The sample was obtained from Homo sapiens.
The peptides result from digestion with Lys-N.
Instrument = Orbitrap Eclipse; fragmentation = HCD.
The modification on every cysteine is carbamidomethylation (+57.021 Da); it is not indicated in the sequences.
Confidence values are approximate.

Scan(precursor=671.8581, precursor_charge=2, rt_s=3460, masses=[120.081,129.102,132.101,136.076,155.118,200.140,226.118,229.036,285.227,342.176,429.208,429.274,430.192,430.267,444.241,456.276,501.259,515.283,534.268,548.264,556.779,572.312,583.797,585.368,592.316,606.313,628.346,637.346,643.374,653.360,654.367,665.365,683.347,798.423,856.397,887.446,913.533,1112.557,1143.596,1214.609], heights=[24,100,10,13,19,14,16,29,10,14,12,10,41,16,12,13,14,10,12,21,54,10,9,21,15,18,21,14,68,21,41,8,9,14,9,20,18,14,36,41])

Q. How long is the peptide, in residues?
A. Residues: 12.

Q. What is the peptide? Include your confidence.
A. KADDGRPFPQVI
Est. probability: 99%

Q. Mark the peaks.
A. 120.081 -> Imm-F, 132.101 -> y1, 200.140 -> b2, 430.192 -> b4, 456.276 -> y4, 548.264 -> b10-NH3²⁺, 556.779 -> b10²⁺, 606.313 -> b11²⁺, 887.446 -> b8, 913.533 -> y8, 1112.557 -> b10, 1143.596 -> y10, 1214.609 -> y11

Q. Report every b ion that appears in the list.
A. b2, b4, b8, b10 and b11.

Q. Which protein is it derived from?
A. Fructose-bisphosphate aldolase A (ALDOA, P04075), residues 87 to 98.

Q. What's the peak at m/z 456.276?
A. The identity of the m/z 456.276 peak is y4: the last 4 residues (PQVI), charge 1+.

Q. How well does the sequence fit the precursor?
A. Using the theoretical m/z of 671.8593, one obtains an error of -1.8 ppm.